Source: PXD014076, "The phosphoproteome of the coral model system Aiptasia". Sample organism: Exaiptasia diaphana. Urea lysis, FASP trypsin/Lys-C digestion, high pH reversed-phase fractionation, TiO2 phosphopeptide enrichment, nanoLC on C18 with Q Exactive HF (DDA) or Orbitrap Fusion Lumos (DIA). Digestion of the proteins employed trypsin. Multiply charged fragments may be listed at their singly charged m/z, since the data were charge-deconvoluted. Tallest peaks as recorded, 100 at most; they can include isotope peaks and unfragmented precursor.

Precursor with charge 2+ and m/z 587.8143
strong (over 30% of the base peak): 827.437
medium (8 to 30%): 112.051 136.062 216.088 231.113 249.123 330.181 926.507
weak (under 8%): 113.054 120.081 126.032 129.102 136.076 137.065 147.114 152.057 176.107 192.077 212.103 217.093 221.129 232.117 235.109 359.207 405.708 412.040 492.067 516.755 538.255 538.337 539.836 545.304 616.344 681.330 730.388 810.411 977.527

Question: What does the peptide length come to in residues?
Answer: Residues: 11.

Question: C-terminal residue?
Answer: Lysine [K].

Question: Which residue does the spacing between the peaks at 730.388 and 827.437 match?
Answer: The two peaks differ by 97.049; this matches proline (P), residue mass 97.053.

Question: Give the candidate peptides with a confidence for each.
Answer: FTVPNAGNNIK (99%)

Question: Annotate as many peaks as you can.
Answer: 120.081 immonium F; 129.102 y1-H2O; 147.114 y1; 212.103 internal PN; 221.129 a2; 231.113 b2-H2O; 232.117 b2-H2O isotope; 249.123 b2; 330.181 b3-H2O; 405.708 y8-NH3++; 545.304 y5; 616.344 y6; 730.388 y7; 810.411 y8-NH3; 827.437 y8; 926.507 y9

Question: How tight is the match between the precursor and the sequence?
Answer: m/z calculated: 587.8144. Resulting error: -0.1 ppm.

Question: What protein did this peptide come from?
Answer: Uncharacterized protein (A0A913XS73), residues 789 to 799; it is shared, with other genes numbering 1.